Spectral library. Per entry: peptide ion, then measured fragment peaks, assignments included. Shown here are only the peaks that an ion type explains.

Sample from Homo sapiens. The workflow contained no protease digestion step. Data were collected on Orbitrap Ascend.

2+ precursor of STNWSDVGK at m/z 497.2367
- 129.102 (int. 136) [y1-H2O]
- 147.113 (int. 48) [y1]
- 159.092 (int. 59) [immonium W]
- 161.092 (int. 173) [a2]
- 171.077 (int. 88) [b2-H2O]
- 186.124 (int. 55) [y2-H2O]
- 189.087 (int. 143) [b2]
- 204.135 (int. 191) [y2]
- 303.203 (int. 185) [y3]
- 418.230 (int. 77) [y4]
- 488.229 (int. 95) [parent-H2O++]
- 503.189 (int. 69) [int NWSD]
- 505.263 (int. 517) [y5]
- 691.341 (int. 597) [y6]
- 788.356 (int. 213) [y7-NH3]
- 805.385 (int. 1000) [y7]
Est. probability: 0.99

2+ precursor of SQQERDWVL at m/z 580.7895
- 132.102 (int. 76) [y1]
- 159.092 (int. 158) [immonium W]
- 216.098 (int. 106) [b2]
- 231.170 (int. 68) [y2]
- 457.199 (int. 46) [b7-NH3++]
- 515.241 (int. 36) [b8++]
- 629.300 (int. 55) [b5]
- 744.326 (int. 245) [b6]
- 817.427 (int. 61) [y6]
- 902.412 (int. 410) [a7]
- 930.407 (int. 1000) [b7]
- 945.477 (int. 447) [y7]
- 1001.484 (int. 302) [a8]
- 1029.475 (int. 289) [b8]
Est. probability: 0.99

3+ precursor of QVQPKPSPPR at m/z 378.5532
- 175.119 (int. 63) [y1]
- 185.116 (int. 29) [y3++]
- 195.113 (int. 17) [int PP]
- 200.139 (int. 51) [a2]
- 210.124 (int. 55) [b2-H2O]
- 211.108 (int. 36) [b2-NH3]
- 226.155 (int. 242) [int PK]
- 255.146 (int. 27) [y2-NH3]
- 272.172 (int. 59) [y2]
- 282.169 (int. 22) [b5-H2O++]
- 338.183 (int. 135) [b3-H2O]
- 339.167 (int. 54) [b3-NH3]
- 341.206 (int. 33) [y6++]
- 352.199 (int. 56) [y3-NH3]
- 369.225 (int. 151) [y3]
- 389.732 (int. 30) [y7++]
- 435.237 (int. 33) [b4-H2O]
- 444.758 (int. 78) [y8-H2O++]
- 445.250 (int. 120) [y8-NH3++]
- 456.257 (int. 74) [y4]
- 535.300 (int. 53) [y5-H2O]
- 553.310 (int. 1000) [y5]
- 563.330 (int. 30) [b5-H2O]
- 681.410 (int. 56) [y6]
- 778.458 (int. 100) [y7]
Est. probability: 0.99

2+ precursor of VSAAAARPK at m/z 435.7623
- 129.102 (int. 207) [y1-H2O]
- 130.087 (int. 139) [y1-NH3]
- 147.113 (int. 80) [y1]
- 159.113 (int. 332) [a2]
- 187.107 (int. 101) [b2]
- 240.134 (int. 328) [b3-H2O]
- 244.166 (int. 114) [y2]
- 329.185 (int. 93) [b4]
- 342.712 (int. 97) [y7++]
- 386.228 (int. 274) [y8++]
- 471.305 (int. 276) [y4]
- 542.342 (int. 649) [y5]
- 613.376 (int. 721) [y6]
- 684.417 (int. 1000) [y7]
- 771.448 (int. 953) [y8]
- 870.517 (int. 747) [parent]
Est. probability: 0.99

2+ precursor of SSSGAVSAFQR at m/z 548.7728
- 120.081 (int. 335) [immonium F]
- 147.077 (int. 62) [a2]
- 175.072 (int. 52) [b2]
- 175.119 (int. 116) [y1]
- 198.088 (int. 74) [int SGA-H2O]
- 216.098 (int. 215) [int SGA]
- 244.093 (int. 48) [b3-H2O]
- 372.152 (int. 72) [b5-H2O]
- 390.163 (int. 51) [b5]
- 450.246 (int. 84) [y3]
- 521.282 (int. 149) [y4]
- 608.315 (int. 1000) [y5]
- 707.384 (int. 617) [y6]
- 778.425 (int. 180) [y7]
- 835.443 (int. 471) [y8]
- 904.471 (int. 67) [y9-H2O]
- 922.472 (int. 333) [y9]
Est. probability: 0.99